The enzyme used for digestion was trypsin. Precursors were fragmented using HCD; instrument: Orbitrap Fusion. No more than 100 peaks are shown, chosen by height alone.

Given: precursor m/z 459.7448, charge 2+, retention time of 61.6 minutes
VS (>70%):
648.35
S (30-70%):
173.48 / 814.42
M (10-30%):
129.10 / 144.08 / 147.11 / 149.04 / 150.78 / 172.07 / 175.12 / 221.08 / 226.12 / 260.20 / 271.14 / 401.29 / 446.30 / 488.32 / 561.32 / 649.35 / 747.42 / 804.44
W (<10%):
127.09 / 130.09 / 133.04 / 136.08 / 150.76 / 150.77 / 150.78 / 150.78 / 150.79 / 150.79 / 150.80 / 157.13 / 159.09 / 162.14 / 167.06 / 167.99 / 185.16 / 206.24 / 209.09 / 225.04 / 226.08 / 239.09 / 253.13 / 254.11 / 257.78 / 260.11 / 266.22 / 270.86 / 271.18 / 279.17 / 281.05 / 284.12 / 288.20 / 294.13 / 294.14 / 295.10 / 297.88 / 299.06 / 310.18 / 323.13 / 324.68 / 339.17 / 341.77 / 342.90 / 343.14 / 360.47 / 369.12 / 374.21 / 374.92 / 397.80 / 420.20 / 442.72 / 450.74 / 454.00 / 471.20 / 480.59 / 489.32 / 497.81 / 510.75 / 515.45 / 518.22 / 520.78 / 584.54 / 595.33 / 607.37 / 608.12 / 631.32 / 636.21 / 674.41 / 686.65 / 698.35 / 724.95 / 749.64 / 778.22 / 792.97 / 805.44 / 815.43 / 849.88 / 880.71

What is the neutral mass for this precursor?
That works out to 917.475 Da: (m/z − 1.00728) × 2.

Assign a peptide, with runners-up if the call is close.
NGVC(+57.02)SLLR - 99%

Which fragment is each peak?
175.12 y1
288.20 y2
401.29 y3
488.32 y4
648.35 y5
324.68 y5^2
747.42 y6
374.21 y6^2
804.44 y7
172.07 b2
271.14 b3
271.18 y2-NH3
631.32 y5-NH3
253.13 b3-H2O
254.11 b3-NH3
144.08 a2
450.74 precursor-H2O^2
133.04 C(cam) immonium
489.32 y4 13C
649.35 y5 13C
805.44 y7 13C

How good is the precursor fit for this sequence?
The m/z calculates to 459.7449, so the error is -0.3 ppm.

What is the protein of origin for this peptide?
Uncharacterized protein (CHLRE_01g061077v5, A8JCS8), residues 190 to 197.

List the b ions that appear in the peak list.
b2 and b3.

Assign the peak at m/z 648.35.
The ion y5 accounts for m/z 648.35: the last 5 residues (CSLLR), charge 1+.